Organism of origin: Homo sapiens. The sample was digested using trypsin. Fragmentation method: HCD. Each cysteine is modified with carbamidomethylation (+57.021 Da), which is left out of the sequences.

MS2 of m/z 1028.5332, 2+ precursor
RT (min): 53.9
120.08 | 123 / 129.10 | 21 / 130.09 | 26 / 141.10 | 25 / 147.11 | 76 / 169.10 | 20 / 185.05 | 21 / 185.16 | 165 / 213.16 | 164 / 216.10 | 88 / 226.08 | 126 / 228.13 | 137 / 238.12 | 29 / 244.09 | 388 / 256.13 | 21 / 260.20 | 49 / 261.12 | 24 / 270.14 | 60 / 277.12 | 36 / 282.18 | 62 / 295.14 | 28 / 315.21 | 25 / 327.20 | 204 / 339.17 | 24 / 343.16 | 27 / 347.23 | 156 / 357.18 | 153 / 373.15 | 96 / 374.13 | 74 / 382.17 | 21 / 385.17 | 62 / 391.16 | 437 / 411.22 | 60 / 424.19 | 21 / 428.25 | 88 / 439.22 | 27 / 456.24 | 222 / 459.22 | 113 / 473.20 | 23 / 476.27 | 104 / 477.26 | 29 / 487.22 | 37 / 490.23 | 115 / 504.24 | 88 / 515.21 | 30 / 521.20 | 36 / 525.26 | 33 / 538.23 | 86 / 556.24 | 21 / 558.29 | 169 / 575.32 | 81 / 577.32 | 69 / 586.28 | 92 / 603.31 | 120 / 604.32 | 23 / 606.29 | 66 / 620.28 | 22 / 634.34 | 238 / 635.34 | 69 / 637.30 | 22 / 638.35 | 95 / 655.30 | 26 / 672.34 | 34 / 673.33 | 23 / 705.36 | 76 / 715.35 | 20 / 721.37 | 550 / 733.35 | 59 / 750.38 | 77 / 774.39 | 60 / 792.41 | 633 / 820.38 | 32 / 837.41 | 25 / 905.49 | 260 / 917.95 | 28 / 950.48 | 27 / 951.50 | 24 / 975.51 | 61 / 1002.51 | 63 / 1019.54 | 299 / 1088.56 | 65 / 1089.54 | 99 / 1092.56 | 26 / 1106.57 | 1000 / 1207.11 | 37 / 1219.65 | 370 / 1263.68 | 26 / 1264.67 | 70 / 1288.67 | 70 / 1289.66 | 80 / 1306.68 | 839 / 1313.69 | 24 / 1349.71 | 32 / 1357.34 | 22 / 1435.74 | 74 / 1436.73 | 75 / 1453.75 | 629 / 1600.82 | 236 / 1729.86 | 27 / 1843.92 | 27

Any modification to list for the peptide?
Nope.

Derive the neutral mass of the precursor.
2055.052 Da, obtained as 2 × (m/z − 1.00728).

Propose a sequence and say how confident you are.
VLNEFFSLSNLASGTESIK
Certainty: 99%
Alternative assignments: nothing close

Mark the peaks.
y(11): 1106.57
y(13): 1306.68
y(8): 792.41
y(14): 1453.75
y(7): 721.37
int NEF: 391.16
int NE: 244.09
y(12): 1219.65
y(10): 1019.54
y(9): 905.49
y(6): 634.34
y(15): 1600.82
b(4): 456.24
b(3): 327.20
a(2): 185.16
b(2): 213.16
y(3): 347.23
int LNE: 357.18
int LN: 228.13
int NE-H2O: 226.08
immonium F: 120.08
b(5): 603.31
y(4): 476.27
y(11)-NH3: 1089.54
int NEF-H2O: 373.15
b(5)-NH3: 586.28
int ASG: 216.10
int LNEF: 504.24
a(4): 428.25
int NEFF: 538.23
a(5): 575.32
y(13)-NH3: 1289.66
b(6): 750.38
y(1): 147.11
y(14)-NH3: 1436.73
y(14)-H2O: 1435.74
y(13)-H2O: 1288.67
y(5): 577.32
y(11)-H2O: 1088.56
y(10)-NH3: 1002.51
b(6)-NH3: 733.35
y(2): 260.20
int EF: 277.12
b(7)-NH3: 820.38
int FF: 295.14
y(17): 1843.92
y(16): 1729.86
b(4)-NH3: 439.22
y(1)-NH3: 130.09
b(7): 837.41
int LNE-H2O: 339.17
int FFS: 382.17
y(1)-H2O: 129.10
int EFF: 424.19